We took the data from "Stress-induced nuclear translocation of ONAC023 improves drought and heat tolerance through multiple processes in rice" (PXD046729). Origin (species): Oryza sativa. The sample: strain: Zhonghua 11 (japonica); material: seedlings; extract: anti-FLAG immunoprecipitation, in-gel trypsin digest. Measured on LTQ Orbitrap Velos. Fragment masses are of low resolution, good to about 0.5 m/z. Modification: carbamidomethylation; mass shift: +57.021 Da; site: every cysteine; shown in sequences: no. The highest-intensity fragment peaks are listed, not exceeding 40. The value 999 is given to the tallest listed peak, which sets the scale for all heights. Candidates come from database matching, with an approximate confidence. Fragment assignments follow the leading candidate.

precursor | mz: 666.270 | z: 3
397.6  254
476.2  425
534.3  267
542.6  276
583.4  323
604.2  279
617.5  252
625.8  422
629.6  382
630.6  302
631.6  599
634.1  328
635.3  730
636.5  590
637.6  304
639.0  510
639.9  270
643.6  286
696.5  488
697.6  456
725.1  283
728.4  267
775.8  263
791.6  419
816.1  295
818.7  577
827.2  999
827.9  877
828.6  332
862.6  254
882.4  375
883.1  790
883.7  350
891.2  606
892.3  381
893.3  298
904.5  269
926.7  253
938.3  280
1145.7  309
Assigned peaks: 634.1 precursor-H3PO4+++ | 639.0 y4 | 639.9 y4 M+1 | 725.1 y11-H2O++ | 728.4 b11++ | 775.8 y12-H3PO4++
Proposed sequence: YWT(+79.97)PWSK(+42.01)EASPWS(+79.97)K(+42.01)
Estimated probability: 30%
Could also be: YWT(+79.97)PWSK(+42.01)EAS(+79.97)PWSK(+42.01), probability 25%; (+42.01)-YWTPWS(+79.97)KEASPWS(+79.97)K(+42.01), probability 10%; YWTPWS(+79.97)K(+42.01)EASPWS(+79.97)K(+42.01), probability 10%